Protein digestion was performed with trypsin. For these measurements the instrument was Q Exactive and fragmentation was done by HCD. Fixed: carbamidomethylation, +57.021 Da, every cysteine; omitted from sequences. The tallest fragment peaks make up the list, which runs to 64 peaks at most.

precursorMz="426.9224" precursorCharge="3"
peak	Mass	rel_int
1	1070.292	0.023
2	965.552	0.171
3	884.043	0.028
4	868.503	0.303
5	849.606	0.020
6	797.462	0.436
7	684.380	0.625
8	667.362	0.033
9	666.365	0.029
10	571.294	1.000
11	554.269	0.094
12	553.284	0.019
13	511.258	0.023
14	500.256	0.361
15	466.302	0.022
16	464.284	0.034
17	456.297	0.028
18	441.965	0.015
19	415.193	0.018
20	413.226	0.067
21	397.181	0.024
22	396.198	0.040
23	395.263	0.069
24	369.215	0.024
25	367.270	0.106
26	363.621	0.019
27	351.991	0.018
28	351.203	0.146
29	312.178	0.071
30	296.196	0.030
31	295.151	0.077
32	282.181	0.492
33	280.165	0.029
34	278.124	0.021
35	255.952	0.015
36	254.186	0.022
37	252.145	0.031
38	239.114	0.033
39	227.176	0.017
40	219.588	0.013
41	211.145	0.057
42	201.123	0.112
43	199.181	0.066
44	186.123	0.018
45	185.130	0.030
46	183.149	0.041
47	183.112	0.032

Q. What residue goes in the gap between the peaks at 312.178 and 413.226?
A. A gap of 101.048 fits threonine (T), residue mass 101.048.

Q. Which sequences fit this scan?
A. ISLPALIASTHR 99%

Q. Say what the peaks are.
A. 312.178: y2, 413.226: y3, 500.256: y4, 571.294: y5, 684.380: y6, 797.462: y7, 868.503: y8, 965.552: y9, 201.123: b2, 295.151: y2-NH3, 396.198: y3-NH3, 553.284: y5-H2O, 554.269: y5-NH3, 666.365: y6-H2O, 183.112: b2-H2O, 296.196: b3-H2O, 464.284: b5-H2O, 183.149: internal LP-CO, 185.130: internal AL, 199.181: internal LI-CO, 211.145: internal LP, 227.176: internal LI, 239.114: internal TH, 282.181: internal LPA, 369.215: internal SLPA, 395.263: internal LPAL, 397.181: internal ASTH, 466.302: internal PALIA

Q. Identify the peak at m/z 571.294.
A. The m/z 571.294 peak is y5, meaning the last 5 residues (ASTHR), charge 1+.

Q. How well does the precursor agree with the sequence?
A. The error is -0.2 ppm relative to the theoretical m/z of 426.9225.

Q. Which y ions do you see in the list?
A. y2, y3, y4, y5, y6, y7, y8 and y9.

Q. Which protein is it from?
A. Uncharacterized protein (LMXM_36_1380, E9ASQ7), residues 611 to 622.